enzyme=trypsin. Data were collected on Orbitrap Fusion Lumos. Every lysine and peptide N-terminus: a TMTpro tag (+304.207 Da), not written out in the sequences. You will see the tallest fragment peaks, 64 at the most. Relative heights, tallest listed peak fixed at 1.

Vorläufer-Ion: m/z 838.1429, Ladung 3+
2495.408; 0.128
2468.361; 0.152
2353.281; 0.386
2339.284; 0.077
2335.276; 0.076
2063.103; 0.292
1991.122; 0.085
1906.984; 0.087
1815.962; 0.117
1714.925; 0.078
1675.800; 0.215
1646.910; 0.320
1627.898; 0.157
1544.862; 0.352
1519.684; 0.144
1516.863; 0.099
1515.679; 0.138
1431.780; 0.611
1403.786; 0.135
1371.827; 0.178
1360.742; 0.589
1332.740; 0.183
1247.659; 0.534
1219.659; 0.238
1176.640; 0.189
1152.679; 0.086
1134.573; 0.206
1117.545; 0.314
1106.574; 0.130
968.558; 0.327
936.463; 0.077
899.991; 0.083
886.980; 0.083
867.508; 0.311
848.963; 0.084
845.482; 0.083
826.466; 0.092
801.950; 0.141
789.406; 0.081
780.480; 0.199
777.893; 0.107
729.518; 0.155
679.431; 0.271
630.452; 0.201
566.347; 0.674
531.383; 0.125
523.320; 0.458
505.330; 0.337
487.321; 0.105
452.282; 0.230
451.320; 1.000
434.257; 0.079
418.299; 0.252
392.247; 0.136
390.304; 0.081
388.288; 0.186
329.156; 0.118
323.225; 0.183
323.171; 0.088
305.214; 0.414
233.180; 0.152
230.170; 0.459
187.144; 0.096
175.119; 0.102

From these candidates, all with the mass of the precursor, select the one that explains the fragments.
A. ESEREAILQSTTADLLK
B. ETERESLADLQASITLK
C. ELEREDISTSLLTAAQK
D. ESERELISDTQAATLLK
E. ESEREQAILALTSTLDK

E, which is ESEREQAILALTSTLDK. Tally of matched b and y ions: 4 for A, 2 for B, 3 for C, 2 for D and 13 for E.

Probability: 0.99
Peak assignments:
305.214,cleaved tag
434.257,b1+
451.320,y1+
566.347,y2+
679.431,y3+
780.480,y4+
789.406,b4-NH3+
845.482,y13-NH3++
867.508,y5+
968.558,y6+
1106.574,a7+
1117.545,b7-NH3+
1134.573,b7+
1152.679,y8+
1219.659,a8+
1247.659,b8+
1332.740,a9+
1360.742,b9+
1403.786,a10+
1431.780,b10+
1516.863,a11+
1544.862,b11+
1627.898,b12-H2O+
1714.925,b13-H2O+